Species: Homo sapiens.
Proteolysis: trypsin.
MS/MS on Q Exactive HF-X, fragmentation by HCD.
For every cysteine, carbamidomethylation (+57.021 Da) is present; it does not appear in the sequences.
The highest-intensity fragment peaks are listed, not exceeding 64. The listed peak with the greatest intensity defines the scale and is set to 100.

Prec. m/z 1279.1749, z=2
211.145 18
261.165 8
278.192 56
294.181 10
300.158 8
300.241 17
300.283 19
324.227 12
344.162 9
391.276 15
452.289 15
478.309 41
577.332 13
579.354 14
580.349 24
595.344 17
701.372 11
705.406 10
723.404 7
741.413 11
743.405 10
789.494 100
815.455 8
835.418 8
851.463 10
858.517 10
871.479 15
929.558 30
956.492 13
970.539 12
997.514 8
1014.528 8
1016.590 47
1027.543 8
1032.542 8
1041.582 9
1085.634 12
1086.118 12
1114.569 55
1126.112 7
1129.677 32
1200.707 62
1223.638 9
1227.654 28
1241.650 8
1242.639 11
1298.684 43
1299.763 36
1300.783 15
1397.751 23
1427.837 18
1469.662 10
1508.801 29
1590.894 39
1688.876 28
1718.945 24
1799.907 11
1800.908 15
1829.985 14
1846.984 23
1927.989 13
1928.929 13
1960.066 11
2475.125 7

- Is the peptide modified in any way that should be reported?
  Yes. The peptide carries the following: phosphorylation on S16 and a heavy SILAC label on R23.

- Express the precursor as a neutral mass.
  Neutral mass = 2 × (m/z − 1.00728) = 2556.335 Da.

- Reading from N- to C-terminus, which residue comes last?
  R = arginine.

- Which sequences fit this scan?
  TSTPLLQQYQVALSAS[Phospho]PLTSLPR[Label:13C(6)]
Conf.: 0.99

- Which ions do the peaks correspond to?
  789.494 → y(7)
1200.707 → y(12)-H3PO4
278.192 → y(2)
1114.569 → y(10)
1016.590 → y(10)-H3PO4
1298.684 → y(12)
478.309 → y(4)
1590.894 → y(15)-H3PO4
1129.677 → y(11)-H3PO4
929.558 → y(9)-H3PO4
1227.654 → y(11)
1688.876 → y(15)
1718.945 → y(16)-H3PO4
580.349 → int. PLLQQ
1397.751 → y(13)
1427.837 → y(14)-H3PO4
211.145 → int. PL
595.344 → b(6)-H2O
391.276 → y(3)
452.289 → int. PLLQ
1800.908 → y(16)-NH3 iso1
579.354 → y(5)
956.492 → y(8)
324.227 → int. PLL
1799.907 → y(16)-NH3
741.413 → b(7)
1242.639 → b(11)-NH3
743.405 → int. PLLQQY
851.463 → b(8)-H2O
858.517 → y(8)-H3PO4
1241.650 → b(11)-H2O
1032.542 → b(9)
261.165 → y(2)-NH3
1014.528 → b(9)-H2O
723.404 → b(7)-H2O

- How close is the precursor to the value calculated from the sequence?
  The error is +2.2 ppm relative to the theoretical m/z of 1279.1721.

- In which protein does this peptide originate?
  Chromodomain-helicase-DNA-binding protein 9 (CHD9, Q3L8U1), residues 2011 to 2033.

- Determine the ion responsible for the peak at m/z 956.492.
  m/z 956.492 is identified as y(8), representing the last 8 residues (SPLTSLPR), charge 1+.